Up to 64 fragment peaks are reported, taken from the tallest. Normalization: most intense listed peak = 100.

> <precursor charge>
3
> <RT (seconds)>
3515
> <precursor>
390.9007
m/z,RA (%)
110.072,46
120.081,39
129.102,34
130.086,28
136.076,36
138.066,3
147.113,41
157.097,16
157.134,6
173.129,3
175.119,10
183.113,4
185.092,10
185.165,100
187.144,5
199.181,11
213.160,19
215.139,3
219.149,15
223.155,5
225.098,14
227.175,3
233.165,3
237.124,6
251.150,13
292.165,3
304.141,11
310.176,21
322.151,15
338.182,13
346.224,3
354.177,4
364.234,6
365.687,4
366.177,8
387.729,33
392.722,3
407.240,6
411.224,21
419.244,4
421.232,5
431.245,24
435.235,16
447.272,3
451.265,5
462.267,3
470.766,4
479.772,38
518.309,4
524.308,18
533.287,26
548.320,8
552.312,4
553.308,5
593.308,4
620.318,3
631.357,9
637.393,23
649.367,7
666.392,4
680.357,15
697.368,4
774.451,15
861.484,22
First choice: VLPSHLITYK
Reliability: 99%
Also possible: none found
PTMs: none; Precursor mass error: -0.5 ppm; Backbone bonds with an ion: 8 of 9; Protein: Ankyrin repeat domain-containing protein SOWAHC (SOWAHC, Q53LP3); Position in protein: 418-427; Observed mass: 1169.680 Da
Fragment matches: Imm-H = 110.072, y1-H2O = 129.102, y1-NH3 = 130.086, Imm-Y = 136.076, y1 = 147.113, internal-PS-CO = 157.097, internal-PS = 185.092, a2 = 185.165, internal-IT-CO = 187.144, internal-LI-CO = 199.181, b2 = 213.160, internal-IT = 215.139, internal-HL-CO = 223.155, internal-SH = 225.098, internal-LI = 227.175, internal-HL = 251.150, y2-H2O = 292.165, internal-PSH-H2O = 304.141, y2 = 310.176, internal-PSH = 322.151, internal-SHL = 338.182, internal-HLI = 364.234, y6++ = 387.729, y3 = 411.224, y7++ = 431.245, internal-LPSH = 435.235, internal-SHLI = 451.265, y8-H2O++ = 470.766, y8++ = 479.772, y4 = 524.308, internal-PSHLI = 548.320, y5 = 637.393, internal-PSHLIT = 649.367, y6 = 774.451, y7 = 861.484

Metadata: The sample analysed here came from Homo sapiens. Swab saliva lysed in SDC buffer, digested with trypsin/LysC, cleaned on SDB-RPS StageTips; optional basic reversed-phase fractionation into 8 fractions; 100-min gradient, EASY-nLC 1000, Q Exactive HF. Sample details: material: saliva; clinical group: healthy; fraction: 2. Protease used: trypsin. Spectra were acquired by HCD fragmentation.